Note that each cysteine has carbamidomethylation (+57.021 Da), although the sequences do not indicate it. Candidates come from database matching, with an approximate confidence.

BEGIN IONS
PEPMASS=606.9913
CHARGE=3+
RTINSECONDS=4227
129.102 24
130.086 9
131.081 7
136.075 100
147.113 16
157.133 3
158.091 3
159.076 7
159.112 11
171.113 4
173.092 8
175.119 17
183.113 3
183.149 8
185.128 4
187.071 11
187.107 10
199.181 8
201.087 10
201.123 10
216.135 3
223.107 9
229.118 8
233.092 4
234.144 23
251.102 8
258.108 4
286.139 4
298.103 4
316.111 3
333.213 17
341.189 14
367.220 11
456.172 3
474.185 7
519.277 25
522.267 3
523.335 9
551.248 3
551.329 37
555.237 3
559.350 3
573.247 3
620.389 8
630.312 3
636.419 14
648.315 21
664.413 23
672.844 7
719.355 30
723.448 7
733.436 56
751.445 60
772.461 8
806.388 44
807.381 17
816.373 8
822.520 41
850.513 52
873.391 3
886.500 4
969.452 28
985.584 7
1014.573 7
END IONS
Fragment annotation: 147.113 y1, 234.144 y2, 333.213 y3, 519.277 y5, 648.315 y6, 719.355 y7, 806.388 y8, 969.452 y9, 341.189 b3, 551.329 b5, 664.413 b6, 751.445 b7, 850.513 b8, 129.102 y1-H2O, 130.086 y1-NH3, 216.135 y2-H2O, 630.312 y6-H2O, 733.436 b7-H2O, 367.220 b7-H2O++, 523.335 a5, 636.419 a6, 723.448 a7, 822.520 a8, 131.081 int. SA-CO, 159.076 int. SA, 159.112 int. SV-CO, 173.092 int. AE-CO, 183.113 int. IS-H2O, 187.071 int. EG, 187.107 int. SV, 201.087 int. AE, 201.123 int. IS, 223.107 int. YS-CO, 229.118 int. EV, 233.092 int. YS-H2O, 251.102 int. YS, 258.108 int. AEG, 286.139 int. GEV, 298.103 int. EGE-H2O, 316.111 int. EGE, 136.075 immonium Y
Best hit: (ac)-AARPLISVYSAEGEVSK [0.99]
Formula: C80H131N21O27 | Precursor error: -0.1 ppm | Cleavages seen: 12 of 16 | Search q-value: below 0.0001 | Protein's organism: Phaeocystis antarctica | Measured neutral mass: 1817.952 Da | Stretches of unproven order: A1-R3, P4-L5, G13-E14

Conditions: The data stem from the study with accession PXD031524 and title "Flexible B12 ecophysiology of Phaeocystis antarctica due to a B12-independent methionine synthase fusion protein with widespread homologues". Organism of origin: Phaeocystis antarctica. Digestion enzyme: trypsin. The data come from Q Exactive.